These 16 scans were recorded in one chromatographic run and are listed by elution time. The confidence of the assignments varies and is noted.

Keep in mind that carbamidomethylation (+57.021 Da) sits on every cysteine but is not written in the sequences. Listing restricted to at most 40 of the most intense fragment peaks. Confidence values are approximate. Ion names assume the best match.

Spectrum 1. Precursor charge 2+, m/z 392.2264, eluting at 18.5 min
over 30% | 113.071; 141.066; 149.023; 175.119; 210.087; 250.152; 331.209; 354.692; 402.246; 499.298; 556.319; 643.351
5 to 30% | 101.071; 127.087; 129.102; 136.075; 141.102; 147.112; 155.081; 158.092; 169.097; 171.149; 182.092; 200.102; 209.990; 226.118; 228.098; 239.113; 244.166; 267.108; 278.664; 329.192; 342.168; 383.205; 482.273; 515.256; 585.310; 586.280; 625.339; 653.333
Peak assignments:
| m/z | ion |
|---|---|
| 175.119 | y1 +R |
| 585.310 | y6 |
| 158.092 | y1-NH3 |
| 171.149 | a2 |
| 101.071 | Q immonium |
Possible identities:
#1 VVGPQGAR (tentative, 55%)

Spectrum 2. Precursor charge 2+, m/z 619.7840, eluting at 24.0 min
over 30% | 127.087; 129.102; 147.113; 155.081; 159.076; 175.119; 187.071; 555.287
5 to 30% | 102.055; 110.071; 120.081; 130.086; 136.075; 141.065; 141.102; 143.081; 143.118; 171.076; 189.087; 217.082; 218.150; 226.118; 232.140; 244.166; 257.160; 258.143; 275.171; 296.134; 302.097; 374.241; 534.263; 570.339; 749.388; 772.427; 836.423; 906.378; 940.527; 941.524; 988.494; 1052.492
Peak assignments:
| m/z | ion |
|---|---|
| 147.113 | y1 +K |
| 275.171 | y2 +Q |
| 374.241 | y3 +V |
| 749.388 | y6 +M(+15.99)N(+0.98)L |
| 836.423 | y7 +S |
| 1052.492 | y9 +DT |
| 187.071 | b2 +GE |
| 302.097 | b3 +D |
| 129.102 | y1-H2O |
| 130.086 | y1-NH3 |
| 257.160 | y2-H2O |
| 258.143 | y2-NH3 |
| 988.494 | y9-CH4SO |
| 159.076 | a2 |
| 102.055 | E immonium |
Possible identities:
#1 GEDTSM(+15.99)N(+0.98)LVQK (good, 95%)
Calculated mass: 1237.5496 Da | Protein: Stromelysin-1 (MMP3, P08254)

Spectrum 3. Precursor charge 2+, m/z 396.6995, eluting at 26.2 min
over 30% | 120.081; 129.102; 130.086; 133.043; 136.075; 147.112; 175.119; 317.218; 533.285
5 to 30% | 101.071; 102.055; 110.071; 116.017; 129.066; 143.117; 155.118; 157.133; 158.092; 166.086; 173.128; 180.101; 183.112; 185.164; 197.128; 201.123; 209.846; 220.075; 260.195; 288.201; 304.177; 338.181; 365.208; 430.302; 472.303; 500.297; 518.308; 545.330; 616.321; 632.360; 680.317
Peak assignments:
| m/z | ion |
|---|---|
| 147.112 | y1 +K |
| 260.195 | y2 +L |
| 317.218 | y3 +G |
| 430.302 | y4 +L |
| 545.330 | y5 +D |
| 632.360 | y6 +S |
| 129.102 | y1-H2O |
| 130.086 | y1-NH3 |
| 133.043 | a1 |
| 220.075 | a2 |
Possible identities:
#1 CSDLGLK (firm, 99%)
Calculated mass: 791.3847 Da | Protein: Biglycan (BGN, P21810) | Termini: one end was not made by the enzyme

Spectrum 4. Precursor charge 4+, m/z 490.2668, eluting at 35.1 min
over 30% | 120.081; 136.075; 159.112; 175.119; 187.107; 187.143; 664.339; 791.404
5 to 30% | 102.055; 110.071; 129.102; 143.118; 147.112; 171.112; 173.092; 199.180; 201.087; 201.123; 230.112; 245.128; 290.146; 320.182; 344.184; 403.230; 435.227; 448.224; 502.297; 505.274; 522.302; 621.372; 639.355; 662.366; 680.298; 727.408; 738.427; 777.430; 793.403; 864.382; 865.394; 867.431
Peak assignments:
| m/z | ion |
|---|---|
| 175.119 | y1 +R |
| 290.146 | y2 +D |
| 403.230 | y3 +I |
| 502.297 | y4 +V |
| 639.355 | y5 +H |
| 320.182 | y5^2 |
| 738.427 | y6 +V |
| 505.274 | y9^2 +N(+0.98)GV |
| 664.339 | b6 |
| 777.430 | b7 +I |
| 199.180 | a2 |
| 110.071 | H immonium |
Possible identities:
#1 IIHGN(+0.98)QIATN(+0.98)GVVHVIDR (tentative, 50%)
#2 IIHGNQ(+0.98)IATN(+0.98)GVVHVIDR (tentative, 45%)
Too few site-determining ions to place the modification firmly.
Protein: Periostin (POSTN, Q15063)

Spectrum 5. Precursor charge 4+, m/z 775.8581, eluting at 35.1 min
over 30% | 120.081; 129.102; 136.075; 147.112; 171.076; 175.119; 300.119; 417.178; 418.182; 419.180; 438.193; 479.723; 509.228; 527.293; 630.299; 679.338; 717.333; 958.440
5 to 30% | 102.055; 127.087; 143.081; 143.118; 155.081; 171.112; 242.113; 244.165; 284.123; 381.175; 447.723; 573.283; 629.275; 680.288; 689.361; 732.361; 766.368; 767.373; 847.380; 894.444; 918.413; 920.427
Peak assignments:
| m/z | ion |
|---|---|
| 175.119 | y1 +R |
| 573.283 | y5 |
| 630.299 | y6 +G |
| 717.333 | y7 +S |
| 958.440 | y10 +P(+15.99)GA |
| 479.723 | y10^2 |
| 629.275 | y13^2 +P(+15.99)GE |
| 171.112 | b2 +GL |
| 679.338 | b8 |
| 894.444 | y10-CH4SO |
| 447.723 | y10-CH4SO^2 |
| 143.118 | a2 |
| 242.113 | internal GAP(+15.99) |
| 284.123 | internal P(+15.99)GP(+15.99) |
| 300.119 | internal GEP(+15.99) |
| 381.175 | internal P(+15.99)GP(+15.99)P |
| 102.055 | E immonium |
| 120.081 | F immonium |
Possible identities:
#1 GLP(+15.99)GP(+15.99)PGAP(+15.99)GPQGFQGPPGEP(+15.99)GEP(+15.99)GASGPM(+15.99)GPR (speculative, 10%)
#2 GLP(+15.99)GPP(+15.99)GAPGP(+15.99)QGFQGPPGEP(+15.99)GEP(+15.99)GASGPM(+15.99)GPR (speculative, 10%)
#3 GLP(+15.99)GP(+15.99)PGAPGPQGFQGPP(+15.99)GEP(+15.99)GEP(+15.99)GASGPM(+15.99)GPR (speculative, 10%)
Too few site-determining ions to place the modification firmly.

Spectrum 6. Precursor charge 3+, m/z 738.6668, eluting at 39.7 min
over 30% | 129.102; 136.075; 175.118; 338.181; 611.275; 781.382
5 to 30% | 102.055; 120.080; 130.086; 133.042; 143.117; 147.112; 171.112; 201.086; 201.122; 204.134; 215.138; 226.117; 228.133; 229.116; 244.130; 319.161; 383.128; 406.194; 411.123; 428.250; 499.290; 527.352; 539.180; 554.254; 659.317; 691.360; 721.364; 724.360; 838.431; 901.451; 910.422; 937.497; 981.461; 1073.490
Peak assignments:
| m/z | ion |
|---|---|
| 175.118 | y1 +R |
| 338.181 | y2 +Y |
| 554.254 | y4 +TN(+0.98) |
| 611.275 | y5 +G |
| 724.360 | y6 +L |
| 781.382 | y7 +G |
| 910.422 | y8 +E |
| 981.461 | y9 +A |
| 244.130 | b2 +DK |
| 428.250 | b4 +LA |
| 499.290 | b5 +A |
| 659.317 | b6 +C |
| 901.451 | b8 +LE |
| 1073.490 | b10 +GN(+0.98) |
| 226.117 | b2-H2O |
| 143.117 | internal GL-CO |
| 171.112 | internal GL |
| 201.086 | internal AE |
| 228.133 | internal GLG |
| 102.055 | E immonium |
| 133.042 | C(cam) immonium |
| 136.075 | Y immonium |
Possible identities:
#1 DKLAACLEGN(+0.98)CAEGLGTN(+0.98)YR (good, 95%)
Calculated mass: 2212.9729 Da | Protein: Prothrombin (F2, P00734)

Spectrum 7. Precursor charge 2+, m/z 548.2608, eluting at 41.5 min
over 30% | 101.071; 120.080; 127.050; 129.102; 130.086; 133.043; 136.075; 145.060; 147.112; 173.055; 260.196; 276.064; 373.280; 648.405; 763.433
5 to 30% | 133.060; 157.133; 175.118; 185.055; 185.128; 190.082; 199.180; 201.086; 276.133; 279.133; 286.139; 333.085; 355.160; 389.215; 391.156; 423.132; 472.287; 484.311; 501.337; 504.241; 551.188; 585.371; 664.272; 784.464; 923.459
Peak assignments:
| m/z | ion |
|---|---|
| 147.112 | y1 +K |
| 260.196 | y2 +L |
| 373.280 | y3 +L |
| 501.337 | y4 +Q |
| 648.405 | y5 +F |
| 763.433 | y6 +D |
| 923.459 | y7 +C |
| 173.055 | b2 +GD |
| 333.085 | b3 +C |
| 129.102 | y1-H2O |
| 130.086 | y1-NH3 |
| 484.311 | y4-NH3 |
| 145.060 | a2 |
| 276.064 | internal DC |
| 276.133 | internal FQ |
| 389.215 | internal FQL |
| 423.132 | internal CDF |
| 504.241 | internal DFQL |
| 551.188 | internal CDFQ |
| 101.071 | Q immonium |
| 120.080 | F immonium |
| 133.043 | C(cam) immonium |
Possible identities:
#1 GDCDFQLLK (firm, 99%)
Calculated mass: 1094.5066 Da | Protein: Alpha-2-HS-glycoprotein (AHSG, P02765) | Termini: one end was not made by the enzyme

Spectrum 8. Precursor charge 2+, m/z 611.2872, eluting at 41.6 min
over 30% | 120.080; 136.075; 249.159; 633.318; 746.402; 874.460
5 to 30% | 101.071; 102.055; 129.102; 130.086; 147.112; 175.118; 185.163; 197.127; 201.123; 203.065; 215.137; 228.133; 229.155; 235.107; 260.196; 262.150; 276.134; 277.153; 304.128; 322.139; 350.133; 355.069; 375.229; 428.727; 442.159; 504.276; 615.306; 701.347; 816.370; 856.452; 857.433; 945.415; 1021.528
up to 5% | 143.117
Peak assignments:
| m/z | ion |
|---|---|
| 147.112 | y1 +K |
| 260.196 | y2 +L |
| 701.347 | y5 +YYD |
| 816.370 | y6 +N(+0.98) |
| 945.415 | y7 +E |
| 277.153 | b2 +YL |
| 129.102 | y1-H2O |
| 130.086 | y1-NH3 |
| 249.159 | a2 |
| 442.159 | internal N(+0.98)YY |
| 102.055 | E immonium |
| 136.075 | Y immonium |
Possible identities:
#1 YLEN(+0.98)YYDLK (good, 95%)
Calculated mass: 1220.5601 Da | Protein: Stromelysin-1 (MMP3, P08254)

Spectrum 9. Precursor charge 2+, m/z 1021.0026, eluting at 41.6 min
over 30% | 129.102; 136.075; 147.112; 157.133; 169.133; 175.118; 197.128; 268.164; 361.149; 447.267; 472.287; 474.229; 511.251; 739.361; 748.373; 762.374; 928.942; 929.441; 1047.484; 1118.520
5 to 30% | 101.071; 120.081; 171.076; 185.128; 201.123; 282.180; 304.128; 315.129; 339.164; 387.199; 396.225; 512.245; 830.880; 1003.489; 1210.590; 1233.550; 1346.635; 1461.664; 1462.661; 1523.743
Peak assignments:
| m/z | ion |
|---|---|
| 147.112 | y1 +K |
| 447.267 | y4 +SRG |
| 748.373 | y6 +WD |
| 1047.484 | y9 +PSD |
| 1118.520 | y10 +A |
| 1233.550 | y11 +N(+0.98) |
| 1346.635 | y12 +L |
| 1461.664 | y13 +D |
| 830.880 | y15^2 +AQ |
| 928.942 | y17^2 +PV |
| 185.128 | b2 +AI |
| 282.180 | b3 +P |
| 129.102 | y1-H2O |
| 157.133 | a2 |
| 268.164 | internal PVA |
| 315.129 | internal AQD |
| 396.225 | internal PVAQ |
| 511.251 | internal PVAQD |
| 101.071 | Q immonium |
| 929.441 | y17^2 isotope |
| 1462.661 | y13 isotope |
Possible identities:
#1 AIPVAQDLN(+0.98)APSDWDSRGK (firm, 99%)
Calculated mass: 2039.9912 Da | Protein: Osteopontin (SPP1, P10451)

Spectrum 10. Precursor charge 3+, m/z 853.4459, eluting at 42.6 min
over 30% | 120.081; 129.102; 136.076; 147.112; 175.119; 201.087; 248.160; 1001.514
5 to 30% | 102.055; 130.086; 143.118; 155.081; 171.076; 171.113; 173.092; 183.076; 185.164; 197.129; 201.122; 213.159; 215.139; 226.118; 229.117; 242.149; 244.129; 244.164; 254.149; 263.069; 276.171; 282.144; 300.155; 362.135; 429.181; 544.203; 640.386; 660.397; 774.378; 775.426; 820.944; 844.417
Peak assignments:
| m/z | ion |
|---|---|
| 147.112 | y1 +K |
| 248.160 | y2 +T |
| 660.397 | y6 |
| 775.426 | y7 +N(+0.98) |
| 1001.514 | y9 +PE |
| 820.944 | y15^2 |
| 201.087 | b2 +EA |
| 300.155 | b3 +V |
| 129.102 | y1-H2O |
| 130.086 | y1-NH3 |
| 183.076 | b2-H2O |
| 282.144 | b3-H2O |
| 429.181 | b4-H2O |
| 544.203 | b5-H2O |
| 102.055 | a1 |
| 173.092 | a2 |
| 143.118 | internal AV-CO |
| 155.081 | internal PG |
| 171.113 | internal AV |
| 201.122 | internal DI-CO |
| 229.117 | internal DI |
| 263.069 | internal M(+15.99)D |
| 276.171 | internal FK |
| 362.135 | internal VM(+15.99)D |
| 120.081 | F immonium |
Possible identities:
#1 EAVM(+15.99)DINKPGPLFKPEN(+0.98)GLLETK with an M+1 precursor (good, 85%)
Calculated mass: 2556.3145 Da | Protein: Vitamin K-dependent protein S (PROS1, P07225)

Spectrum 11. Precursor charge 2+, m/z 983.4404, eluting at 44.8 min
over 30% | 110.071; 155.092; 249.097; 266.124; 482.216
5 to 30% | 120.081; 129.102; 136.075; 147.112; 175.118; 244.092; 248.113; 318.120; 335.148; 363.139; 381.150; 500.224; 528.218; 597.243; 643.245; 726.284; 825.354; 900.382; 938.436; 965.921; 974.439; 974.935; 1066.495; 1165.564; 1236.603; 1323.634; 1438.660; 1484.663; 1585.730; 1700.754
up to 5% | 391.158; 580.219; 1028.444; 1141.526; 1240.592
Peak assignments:
| m/z | ion |
|---|---|
| 175.118 | y1 +R |
| 335.148 | y2 +C |
| 482.216 | y3 +F |
| 597.243 | y4 +N(+0.98) |
| 726.284 | y5 +E |
| 825.354 | y6 +V |
| 938.436 | y7 +L |
| 1066.495 | y8 +Q |
| 1165.564 | y9 +V |
| 1236.603 | y10 +A |
| 1323.634 | y11 +S |
| 1438.660 | y12 +N(+0.98) |
| 1585.730 | y13 +F |
| 1700.754 | y14 +D |
| 266.124 | b2 +HQ |
| 381.150 | b3 +D |
| 528.218 | b4 +F |
| 643.245 | b5 +N(+0.98) |
| 900.382 | b8 +SAV |
| 1028.444 | b9 +Q |
| 1141.526 | b10 +L |
| 1240.592 | b11 +V |
| 1484.663 | b13 +EN(+0.98) |
| 318.120 | y2-NH3 |
| 580.219 | y4-NH3 |
| 248.113 | b2-H2O |
| 249.097 | b2-NH3 |
| 363.139 | b3-H2O |
| 500.224 | a4 |
| 974.439 | precursor-H2O^2 |
| 244.092 | internal QD |
| 391.158 | internal QDF |
| 110.071 | H immonium |
| 120.081 | F immonium |
| 974.935 | precursor-H2O^2 isotope |
Possible identities:
#1 HQDFN(+0.98)SAVQLVEN(+0.98)FCR (firm, 99%)
Calculated mass: 1964.8687 Da | Protein: Prothrombin (F2, P00734)

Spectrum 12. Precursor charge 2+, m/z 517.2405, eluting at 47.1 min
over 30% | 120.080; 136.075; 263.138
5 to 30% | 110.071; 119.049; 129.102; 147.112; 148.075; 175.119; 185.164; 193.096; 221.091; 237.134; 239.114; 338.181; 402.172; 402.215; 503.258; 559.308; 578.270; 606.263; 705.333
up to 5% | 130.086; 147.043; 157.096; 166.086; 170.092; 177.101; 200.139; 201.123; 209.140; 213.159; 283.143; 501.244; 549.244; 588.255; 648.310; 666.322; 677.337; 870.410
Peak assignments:
| m/z | ion |
|---|---|
| 166.086 | y1 +F |
| 402.215 | y3 +HV |
| 503.258 | y4 +T |
| 666.322 | y5 +Y |
| 870.410 | y7 +GF |
| 221.091 | b2 +YG |
| 148.075 | y1-H2O |
| 648.310 | y5-H2O |
| 193.096 | a2 |
| 209.140 | internal HV-CO |
| 237.134 | internal HV |
| 239.114 | internal TH |
| 338.181 | internal THV |
| 501.244 | internal YTHV |
| 549.244 | internal FYTH |
| 110.071 | H immonium |
| 120.080 | F immonium |
| 136.075 | Y immonium |
Possible identities:
#1 YGFYTHVF (good, 90%)
Calculated mass: 1032.4705 Da | Termini: one end was not made by the enzyme

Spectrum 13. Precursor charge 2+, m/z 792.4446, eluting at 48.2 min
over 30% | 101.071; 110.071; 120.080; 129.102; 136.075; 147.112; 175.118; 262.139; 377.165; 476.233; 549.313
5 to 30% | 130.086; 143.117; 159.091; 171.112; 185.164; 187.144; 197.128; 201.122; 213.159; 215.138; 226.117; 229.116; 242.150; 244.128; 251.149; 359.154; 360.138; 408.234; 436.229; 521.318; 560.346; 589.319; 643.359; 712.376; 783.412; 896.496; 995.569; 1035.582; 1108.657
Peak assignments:
| m/z | ion |
|---|---|
| 147.112 | y1 +K |
| 262.139 | y2 +N(+0.98) |
| 377.165 | y3 +N(+0.98) |
| 476.233 | y4 +V |
| 589.319 | y5 +L |
| 643.359 | y11^2 |
| 171.112 | b2 +GL |
| 436.229 | b4 +QH |
| 549.313 | b5 +L |
| 712.376 | b6 +Y |
| 783.412 | b7 +A |
| 896.496 | b8 +L |
| 995.569 | b9 +V |
| 1108.657 | b10 +L |
| 129.102 | y1-H2O |
| 130.086 | y1-NH3 |
| 244.128 | y2-H2O |
| 359.154 | y3-H2O |
| 360.138 | y3-NH3 |
| 143.117 | a2 |
| 408.234 | a4 |
| 521.318 | a5 |
| 185.164 | internal LV-CO |
| 213.159 | internal LV |
| 242.150 | internal LQ |
| 251.149 | internal HL |
| 101.071 | Q immonium |
| 110.071 | H immonium |
| 136.075 | Y immonium |
Possible identities:
#1 GLQHLYALVLVN(+0.98)N(+0.98)K (firm, 99%)
Calculated mass: 1582.8719 Da | Protein: Biglycan (BGN, P21810)

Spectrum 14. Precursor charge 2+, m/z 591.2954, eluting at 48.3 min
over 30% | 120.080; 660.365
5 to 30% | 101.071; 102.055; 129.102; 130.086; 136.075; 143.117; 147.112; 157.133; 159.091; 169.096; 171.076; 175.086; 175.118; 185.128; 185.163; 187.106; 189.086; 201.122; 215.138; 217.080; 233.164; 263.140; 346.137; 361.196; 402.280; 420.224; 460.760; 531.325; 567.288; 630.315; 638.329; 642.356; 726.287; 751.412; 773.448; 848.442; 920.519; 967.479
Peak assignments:
| m/z | ion |
|---|---|
| 147.112 | y1 +K |
| 420.224 | y3 +WS |
| 567.288 | y4 +F |
| 638.329 | y5 +A |
| 751.412 | y6 +L |
| 967.479 | y8 +DT |
| 129.102 | y1-H2O |
| 130.086 | y1-NH3 |
| 187.106 | a2 |
| 120.080 | F immonium |
| 159.091 | W immonium |
Possible identities:
#1 VDDTLAFWSK (good, 95%)
Calculated mass: 1180.5764 Da | Protein: Vitamin K-dependent protein C (PROC, P04070) | Termini: one end was not made by the enzyme

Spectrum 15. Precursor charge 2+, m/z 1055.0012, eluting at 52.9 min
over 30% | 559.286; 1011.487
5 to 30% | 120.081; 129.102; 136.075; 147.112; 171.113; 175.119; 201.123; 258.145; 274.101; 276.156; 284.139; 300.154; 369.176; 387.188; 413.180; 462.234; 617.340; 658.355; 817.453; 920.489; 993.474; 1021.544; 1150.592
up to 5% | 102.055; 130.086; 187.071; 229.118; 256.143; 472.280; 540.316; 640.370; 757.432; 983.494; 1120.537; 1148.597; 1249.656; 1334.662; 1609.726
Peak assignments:
| m/z | ion |
|---|---|
| 147.112 | y1 +K |
| 276.156 | y2 +E |
| 462.234 | y3 +W |
| 559.286 | y4 +P |
| 658.355 | y5 +V |
| 757.432 | y6 +V |
| 920.489 | y7 +Y |
| 1148.597 | y9 +EV |
| 1334.662 | y11 +N(+0.98)A |
| 1609.726 | y13 +DC |
| 171.113 | b2 +LG |
| 300.154 | b3 +Q(+0.98) |
| 387.188 | b4 +S |
| 129.102 | y1-H2O |
| 130.086 | y1-NH3 |
| 258.145 | y2-H2O |
| 369.176 | b4-H2O |
| 187.071 | internal GQ(+0.98) |
| 201.123 | internal SL |
| 229.118 | internal LD |
| 256.143 | internal PW-CO |
| 274.101 | internal GQ(+0.98)S |
| 284.139 | internal PW |
| 413.180 | internal PWE |
| 102.055 | E immonium |
| 136.075 | Y immonium |
Possible identities:
#1 LGQ(+0.98)SLDCN(+0.98)AEVYVVPWEK (firm, 98%)
Calculated mass: 2107.9772 Da | Protein: Kininogen-1 (KNG1, P01042)

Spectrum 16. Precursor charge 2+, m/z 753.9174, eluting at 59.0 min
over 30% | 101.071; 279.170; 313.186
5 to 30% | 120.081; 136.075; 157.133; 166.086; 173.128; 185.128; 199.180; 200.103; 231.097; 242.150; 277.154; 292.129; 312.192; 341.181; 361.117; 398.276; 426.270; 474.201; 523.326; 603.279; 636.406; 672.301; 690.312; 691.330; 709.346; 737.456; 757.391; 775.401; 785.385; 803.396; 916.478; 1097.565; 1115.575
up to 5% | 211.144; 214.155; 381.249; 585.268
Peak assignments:
| m/z | ion |
|---|---|
| 166.086 | y1 +F |
| 279.170 | y2 +I |
| 185.128 | b2 +IA |
| 313.186 | b3 +Q |
| 426.270 | b4 +L |
| 523.326 | b5 +P |
| 636.406 | b6 +L |
| 737.456 | b7 +T |
| 1115.575 | b11 |
| 1097.565 | b11-H2O |
| 157.133 | a2 |
| 398.276 | a4 |
| 200.103 | internal AQ |
| 211.144 | internal LP |
| 214.155 | internal QL-CO |
| 242.150 | internal QL |
| 312.192 | internal PLT |
| 603.279 | internal PLTGSM(+15.99) |
| 101.071 | Q immonium |
| 120.081 | F immonium |
Possible identities:
#1 IAQLPLTGSM(+15.99)SIIF (firm, 99%)
Calculated mass: 1505.8164 Da | Protein: Pigment epithelium-derived factor (SERPINF1, P36955) | Termini: one end was not made by the enzyme

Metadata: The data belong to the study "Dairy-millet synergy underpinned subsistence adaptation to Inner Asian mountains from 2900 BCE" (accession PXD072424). Source organism: Homo sapiens. Dental calculus (5–10 mg) demineralized in 0.5 M EDTA, lysed in SDS/DTT buffer, FASP with urea washes, iodoacetamide alkylation, overnight trypsin digestion, C18 StageTip cleanup; label-free LC-MS/MS on a Q Exactive HF-X. Sample details: material: dental calculus; extract: EDTA demineralization, FASP tryptic digest. Proteins were subjected to digestion with trypsin.